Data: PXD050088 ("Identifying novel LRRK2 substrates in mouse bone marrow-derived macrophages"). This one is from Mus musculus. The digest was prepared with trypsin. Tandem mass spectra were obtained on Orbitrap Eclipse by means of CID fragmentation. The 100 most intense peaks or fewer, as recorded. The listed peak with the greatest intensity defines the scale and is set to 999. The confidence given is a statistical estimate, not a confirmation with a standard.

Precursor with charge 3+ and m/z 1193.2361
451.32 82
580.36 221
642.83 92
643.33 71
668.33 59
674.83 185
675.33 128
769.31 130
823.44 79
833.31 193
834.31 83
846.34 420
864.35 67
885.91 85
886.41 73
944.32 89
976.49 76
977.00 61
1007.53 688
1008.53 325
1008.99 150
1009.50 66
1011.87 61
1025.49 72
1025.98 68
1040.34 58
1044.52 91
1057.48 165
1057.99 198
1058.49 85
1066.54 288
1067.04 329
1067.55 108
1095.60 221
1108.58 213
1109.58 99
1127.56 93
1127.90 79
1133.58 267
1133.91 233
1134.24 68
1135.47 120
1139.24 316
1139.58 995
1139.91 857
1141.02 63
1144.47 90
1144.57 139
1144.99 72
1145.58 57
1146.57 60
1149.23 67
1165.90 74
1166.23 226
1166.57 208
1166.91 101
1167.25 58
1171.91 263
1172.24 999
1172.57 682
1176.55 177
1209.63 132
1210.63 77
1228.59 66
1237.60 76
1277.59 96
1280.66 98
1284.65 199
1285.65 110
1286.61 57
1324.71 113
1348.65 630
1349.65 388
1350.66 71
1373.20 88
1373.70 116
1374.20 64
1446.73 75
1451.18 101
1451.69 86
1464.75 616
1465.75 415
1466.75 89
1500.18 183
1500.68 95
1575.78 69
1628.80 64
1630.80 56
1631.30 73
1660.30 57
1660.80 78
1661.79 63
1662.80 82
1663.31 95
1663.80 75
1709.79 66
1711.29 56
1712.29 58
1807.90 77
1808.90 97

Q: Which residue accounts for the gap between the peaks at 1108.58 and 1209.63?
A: The step is 101.05; threonine (T) has residue mass 101.05 and matches it.

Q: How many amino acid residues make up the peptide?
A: The peptide has 27 residues.

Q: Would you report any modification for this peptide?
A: Yes, namely acetylation on the N-terminus, oxidation on M1, a TMTpro tag on K8, phosphorylation on T9 and a TMTpro tag on K27.

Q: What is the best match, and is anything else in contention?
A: [Acetyl]-M[Oxidation]EEGGRDK[TMTpro]T[Phospho]PVQSQQPSATTPSGADEK[TMTpro] 99%

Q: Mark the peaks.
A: 451.32 is y1, 580.36 is y2, 668.33 is int PVQSQQ, 674.83 is b9-H3PO4++, 675.33 is b9-H3PO4++ M+1, 769.31 is b7-CH4SO, 823.44 is y5, 833.31 is b7, 834.31 is b7 M+1, 885.91 is b12++, 886.41 is b12++ M+1, 1007.53 is y7, 1008.53 is y7 M+1, 1057.48 is b15++, 1057.99 is b15++ M+1, 1058.49 is b15++ M+2, 1066.54 is y18++, 1067.04 is y18++ M+1, 1067.55 is y18++ M+2, 1108.58 is y8, 1109.58 is y8 M+1, 1141.02 is b17-NH3++, 1171.91 is precursor-CH4SO+++, 1172.24 is precursor-CH4SO+++ M+1, 1172.57 is precursor-CH4SO+++ M+2, 1209.63 is y9, 1210.63 is y9 M+1, 1277.59 is b20-NH3++, 1280.66 is y10, 1348.65 is b9-H3PO4, 1349.65 is b9-H3PO4 M+1, 1350.66 is b9-H3PO4 M+2, 1373.20 is y20++, 1373.70 is y20++ M+1, 1374.20 is y20++ M+2, 1446.73 is y12-H2O, 1464.75 is y12, 1465.75 is y12 M+1, 1466.75 is y12 M+2, 1575.78 is y13-NH3, 1807.90 is y15, 1808.90 is y15 M+1

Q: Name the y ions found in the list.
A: y1, y2, y5, y7, y8, y9, y10, y12, y15, y18 and y20.

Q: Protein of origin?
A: 26S proteasome non-ATPase regulatory subunit 2 (Psmd2, Q8VDM4), residues 1 to 27.

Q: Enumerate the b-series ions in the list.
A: b7, b12 and b15.